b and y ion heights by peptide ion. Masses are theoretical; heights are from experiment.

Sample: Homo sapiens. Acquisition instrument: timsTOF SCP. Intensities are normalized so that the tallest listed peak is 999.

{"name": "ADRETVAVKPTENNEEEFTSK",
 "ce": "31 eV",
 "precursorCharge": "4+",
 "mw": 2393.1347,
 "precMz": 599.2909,
 "ms2": [[234.145, 999, "y2"], [306.155, 501, "y5++"], [335.193, 386, "y3"], [336.669, 498, "b6++"], [372.188, 483, "b7++"], [472.215, 531, "b4"], [482.261, 223, "y4"], [534.296, 420, "b10++"], [573.263, 702, "b5"], [584.820, 427, "b11++"], [611.304, 438, "y5"], [613.762, 397, "y10++"], [649.341, 330, "b12++"], [672.331, 364, "b6"], [706.362, 624, "b13++"], [740.346, 442, "y6"], [743.368, 316, "b7"], [763.384, 516, "b14++"], [776.860, 405, "y13++"], [827.905, 357, "b15++"], [842.437, 227, "b8"], [861.913, 293, "y15++"], [869.389, 260, "y7"], [892.427, 420, "b16++"], [961.971, 33, "y17++"], [970.532, 327, "b9"], [983.432, 323, "y8"], [1097.475, 156, "y9"]]}

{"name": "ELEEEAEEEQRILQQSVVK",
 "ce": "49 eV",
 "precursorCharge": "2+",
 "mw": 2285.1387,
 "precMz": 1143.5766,
 "ms2": [[246.181, 692, "y2"], [432.282, 594, "y4"], [560.340, 811, "y5"], [688.399, 99, "y6"], [701.299, 673, "b6"], [801.483, 999, "y7"], [830.341, 89, "b7"]]}

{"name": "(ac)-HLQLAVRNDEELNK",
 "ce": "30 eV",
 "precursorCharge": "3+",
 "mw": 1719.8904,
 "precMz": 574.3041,
 "ms2": [[261.156, 500, "y2"], [374.240, 351, "y3"], [503.282, 500, "y4"], [509.252, 599, "y8++"], [545.294, 657, "b9++"], [609.815, 225, "b10++"], [632.325, 706, "y5"], [674.336, 999, "b11++"], [704.409, 279, "b6"], [730.878, 432, "b12++"], [747.352, 356, "y6"], [787.900, 410, "b13++"], [860.510, 175, "b7"], [861.395, 144, "y7"], [1541.828, 40, "y13"]]}

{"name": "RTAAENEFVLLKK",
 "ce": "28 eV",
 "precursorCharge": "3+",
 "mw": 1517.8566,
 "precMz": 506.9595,
 "ms2": [[388.292, 550, "y3"], [400.230, 899, "b4"], [495.803, 999, "y8++"], [501.376, 550, "y4"], [509.751, 991, "b9++"], [529.273, 635, "b5"], [600.444, 294, "y5"], [643.316, 635, "b6"], [747.513, 155, "y6"], [772.358, 449, "b7"], [876.555, 472, "y7"], [919.427, 519, "b8"]]}

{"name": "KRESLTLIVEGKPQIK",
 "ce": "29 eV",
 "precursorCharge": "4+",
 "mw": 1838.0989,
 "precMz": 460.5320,
 "ms2": [[260.197, 534, "y2"], [285.203, 999, "b2"], [335.716, 859, "y6++"], [485.308, 709, "y4"], [613.403, 779, "y5"], [614.362, 581, "b5"], [670.425, 441, "y6"], [715.410, 779, "b6"], [799.467, 511, "y7"], [828.494, 825, "b7"], [898.536, 674, "y8"], [941.578, 465, "b8"]]}

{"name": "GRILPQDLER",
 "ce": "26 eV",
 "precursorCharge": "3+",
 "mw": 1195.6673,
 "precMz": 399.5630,
 "ms2": [[214.130, 740, "b2"], [266.640, 286, "y4++"], [269.179, 629, "b5++"], [304.162, 692, "y2"], [327.214, 943, "b3"], [379.196, 622, "y6++"], [417.246, 999, "y3"], [440.298, 615, "b4"], [532.273, 839, "y4"], [660.331, 203, "y5"], [665.409, 161, "b6"], [757.384, 587, "y6"], [780.436, 342, "b7"]]}

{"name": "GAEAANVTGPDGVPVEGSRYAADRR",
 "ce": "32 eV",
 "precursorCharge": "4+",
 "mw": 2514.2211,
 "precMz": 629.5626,
 "ms2": [[258.108, 783, "b3"], [329.146, 144, "b4"], [331.220, 418, "y2"], [514.226, 516, "b6"], [588.321, 65, "y5"], [613.294, 385, "b7"], [640.329, 555, "y11++"], [688.855, 496, "y12++"], [738.389, 673, "y13++"], [824.414, 464, "y15++"], [901.451, 999, "y17++"], [1001.509, 215, "y19++"]]}

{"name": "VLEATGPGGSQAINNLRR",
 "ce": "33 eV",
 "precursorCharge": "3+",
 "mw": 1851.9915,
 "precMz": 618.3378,
 "ms2": [[213.160, 375, "b2"], [342.202, 550, "b3"], [413.239, 497, "b4"], [444.304, 629, "y3"], [514.287, 486, "b5"], [564.815, 824, "y10++"], [571.309, 428, "b6"], [593.326, 613, "y11++"], [641.852, 999, "y12++"], [670.363, 957, "y13++"], [672.390, 264, "y5"], [720.887, 967, "y14++"], [756.406, 581, "y15++"], [820.927, 555, "y16++"], [877.469, 507, "y17++"], [997.495, 407, "b11"], [1339.719, 386, "y13"]]}

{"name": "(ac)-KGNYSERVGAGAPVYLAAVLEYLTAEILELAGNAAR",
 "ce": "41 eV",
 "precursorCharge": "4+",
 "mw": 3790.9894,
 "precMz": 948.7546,
 "ms2": [[317.193, 800, "y3"], [431.236, 850, "y4"], [488.258, 765, "y5"], [559.295, 567, "y6"], [672.379, 999, "y7"], [801.421, 489, "y8"], [888.457, 758, "b17++"], [914.505, 496, "y9"], [923.976, 567, "b18++"], [973.510, 680, "b19++"], [1027.589, 305, "y10"], [1030.052, 482, "b20++"], [1094.573, 751, "b21++"], [1156.632, 333, "y11"], [1227.669, 531, "y12"], [1328.717, 496, "y13"]]}

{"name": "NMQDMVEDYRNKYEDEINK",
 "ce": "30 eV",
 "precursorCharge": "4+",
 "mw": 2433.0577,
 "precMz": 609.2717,
 "ms2": [[246.091, 680, "b2"], [374.240, 583, "y3"], [489.176, 520, "b4"], [503.282, 853, "y4"], [618.309, 368, "y5"], [719.285, 319, "b6"], [736.362, 638, "y11++"], [747.352, 423, "y6"], [858.397, 999, "y13++"], [907.931, 624, "y14++"], [910.415, 270, "y7"], [1094.994, 611, "y17++"]]}

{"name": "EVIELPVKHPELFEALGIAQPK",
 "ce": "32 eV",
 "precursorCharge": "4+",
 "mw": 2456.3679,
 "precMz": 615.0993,
 "ms2": [[229.118, 323, "b2"], [244.166, 406, "y2"], [278.676, 605, "y5++"], [342.202, 265, "b3"], [363.729, 423, "y7++"], [443.261, 435, "y4"], [471.245, 415, "b4"], [523.306, 423, "b9++"], [556.345, 41, "y5"], [584.329, 406, "b5"], [613.367, 999, "y6"], [636.353, 663, "b11++"], [692.895, 381, "b12++"], [726.451, 373, "y7"], [766.430, 464, "b13++"], [797.488, 319, "y8"], [830.951, 257, "b14++"], [866.469, 108, "b15++"]]}